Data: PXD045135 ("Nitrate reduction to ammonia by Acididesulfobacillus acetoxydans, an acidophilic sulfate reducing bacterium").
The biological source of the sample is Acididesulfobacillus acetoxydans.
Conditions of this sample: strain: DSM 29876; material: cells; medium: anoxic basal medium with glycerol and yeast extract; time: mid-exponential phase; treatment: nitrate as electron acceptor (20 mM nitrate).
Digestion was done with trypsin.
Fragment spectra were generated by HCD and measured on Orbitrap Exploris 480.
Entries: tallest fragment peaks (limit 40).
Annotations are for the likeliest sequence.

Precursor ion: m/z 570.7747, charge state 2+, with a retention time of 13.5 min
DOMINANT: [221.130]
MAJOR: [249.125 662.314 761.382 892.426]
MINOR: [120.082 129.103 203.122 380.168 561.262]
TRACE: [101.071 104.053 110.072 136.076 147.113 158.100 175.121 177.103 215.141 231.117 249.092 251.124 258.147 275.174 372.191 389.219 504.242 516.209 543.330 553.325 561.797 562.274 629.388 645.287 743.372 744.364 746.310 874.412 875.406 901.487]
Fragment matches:
147.113	y1+ +K
275.174	y2+ +Q
389.219	y3+ +N
504.242	y4+ +D
561.262	y5+ +G
662.314	y6+ +T
761.382	y7+ +V
892.426	y8+ +M
249.125	b2+ +TF
380.168	b3+ +M
129.103	y1-H2O+
258.147	y2-NH3+
372.191	y3-NH3+
645.287	y6-NH3+
743.372	y7-H2O+
744.364	y7-NH3+
874.412	y8-H2O+
875.406	y8-NH3+
231.117	b2-H2O+
562.274	b5-H2O+
221.130	a2+
101.071	imm. Q
104.053	imm. M
120.082	imm. F
Call: TFMVTGDNQK
Certainty: 0.99
PTMs: none | Elemental formula: C48H77N13O17S | Calculated monoisotopic mass: 1139.5281 Da | Cleavages seen: 8 of 9 | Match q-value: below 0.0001 | Protein match: Copper-exporting P-type ATPase (DEACI_1058, A0A8S0Y287) | Species: Acididesulfobacillus acetoxydans | Residues the ladder does not order: T1-F2